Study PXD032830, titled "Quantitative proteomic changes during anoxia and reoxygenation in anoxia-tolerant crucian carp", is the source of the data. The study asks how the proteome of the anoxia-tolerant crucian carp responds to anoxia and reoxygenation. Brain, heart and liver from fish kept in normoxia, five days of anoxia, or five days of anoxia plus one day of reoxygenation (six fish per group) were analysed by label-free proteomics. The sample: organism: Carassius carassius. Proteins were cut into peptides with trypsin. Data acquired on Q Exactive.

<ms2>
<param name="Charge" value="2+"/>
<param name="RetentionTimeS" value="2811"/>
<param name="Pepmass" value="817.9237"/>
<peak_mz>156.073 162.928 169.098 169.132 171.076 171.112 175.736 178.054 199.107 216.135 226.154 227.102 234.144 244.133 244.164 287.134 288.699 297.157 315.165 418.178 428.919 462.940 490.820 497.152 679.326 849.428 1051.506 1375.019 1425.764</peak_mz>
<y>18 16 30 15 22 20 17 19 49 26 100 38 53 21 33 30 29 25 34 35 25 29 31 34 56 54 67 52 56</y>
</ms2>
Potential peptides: {"KADIGVAMGISGSDVSK": "90%"}
Mods: none
Precursor error: -1.0 ppm
Intensity explained: 30%
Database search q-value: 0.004
Residues whose order the peaks leave open: K1-D3, I4-V6, A7-M8, G9-I10, S11-V15, S16-K17
Interpreted peaks:
1051.506,y11
679.326,y7
849.428,y9
234.144,y2
315.165,b3
216.135,y2-18
297.157,b3-18